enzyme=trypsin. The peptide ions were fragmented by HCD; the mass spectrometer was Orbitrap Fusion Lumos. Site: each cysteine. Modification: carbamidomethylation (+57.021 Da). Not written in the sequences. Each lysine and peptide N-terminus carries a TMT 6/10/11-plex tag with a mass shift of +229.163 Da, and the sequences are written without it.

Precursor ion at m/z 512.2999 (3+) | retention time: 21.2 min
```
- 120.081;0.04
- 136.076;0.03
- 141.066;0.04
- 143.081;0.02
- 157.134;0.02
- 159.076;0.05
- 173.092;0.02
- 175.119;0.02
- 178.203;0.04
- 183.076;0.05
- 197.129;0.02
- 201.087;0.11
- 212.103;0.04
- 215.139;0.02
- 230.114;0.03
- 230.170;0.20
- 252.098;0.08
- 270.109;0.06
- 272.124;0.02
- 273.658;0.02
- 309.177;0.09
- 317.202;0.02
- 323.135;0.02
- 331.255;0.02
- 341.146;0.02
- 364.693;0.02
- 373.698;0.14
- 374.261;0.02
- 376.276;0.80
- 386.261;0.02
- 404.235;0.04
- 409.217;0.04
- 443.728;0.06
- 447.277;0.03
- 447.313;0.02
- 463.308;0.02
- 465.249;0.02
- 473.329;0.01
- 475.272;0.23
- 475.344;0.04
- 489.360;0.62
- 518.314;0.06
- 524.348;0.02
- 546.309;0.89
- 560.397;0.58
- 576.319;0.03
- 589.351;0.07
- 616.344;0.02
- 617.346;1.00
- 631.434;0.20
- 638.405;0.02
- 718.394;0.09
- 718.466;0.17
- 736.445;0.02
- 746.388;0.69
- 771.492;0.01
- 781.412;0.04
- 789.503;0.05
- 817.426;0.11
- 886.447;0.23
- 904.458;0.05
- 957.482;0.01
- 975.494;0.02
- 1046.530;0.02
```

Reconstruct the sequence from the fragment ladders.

The precursor's neutral mass is 1533.878 Da, given m/z 512.2999 and charge 3+.

y ions read from the C-terminal end; the starting point is water plus a proton (19.018):
y1 376.276: +357.258 = K(+229.16)
y2 489.360: +113.084 = L/I
y3 560.397: +71.037 = A
y4 631.434: +71.037 = A
y5 718.466: +87.032 = S
y6 789.503: +71.037 = A
From the final y ion to the whole peptide (MH+): 745.38 = a stretch that the mass alone does not identify

Stepping through the b ions from the N-terminus, beginning from a proton (1.007):
b1 317.202: +316.195 = S with the terminal +229.16
b2 404.235: +87.033 = S
b3 475.272: +71.037 = A
b4 546.309: +71.037 = A
b5 617.346: +71.037 = A
b6 746.388: +129.042 = E
b7 817.426: +71.038 = A
b8 904.458: +87.032 = S
b9 975.494: +71.036 = A
b10 1046.530: +71.036 = A
Remaining mass between the last b ion and MH+ - H2O: 470.34 = perhaps K(+229.16) + L/I (order unknown)

matched_peptide = SSAAAEASAALK; calculated_mass = 1533.877 Da. The steps do not tell L from I, so the letters chosen there are not shown by the ladders.

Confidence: 99%
Peaks accounted for:
| m/z | ion |
|---|---|
| 141.066 | internal SA-H2O |
| 143.081 | internal AA |
| 159.076 | internal SA |
| 173.092 | internal AE-CO |
| 183.076 | internal AE-H2O |
| 201.087 | internal AE |
| 212.103 | internal SAA-H2O |
| 230.114 | internal SAA |
| 230.170 | intact tag |
| 272.124 | internal AAE |
| 317.202 | b1 |
| 376.276 | y1 |
| 404.235 | b2 |
| 447.277 | a3 |
| 475.272 | b3 |
| 489.360 | y2 |
| 518.314 | a4 |
| 546.309 | b4 |
| 560.397 | y3 |
| 589.351 | a5 |
| 617.346 | b5 |
| 631.434 | y4 |
| 718.394 | a6 |
| 718.466 | y5 |
| 746.388 | b6 |
| 771.492 | y6-H2O |
| 789.503 | y6 |
| 817.426 | b7 |
| 886.447 | b8-H2O |
| 904.458 | b8 |
| 957.482 | b9-H2O |
| 975.494 | b9 |
| 1046.530 | b10 |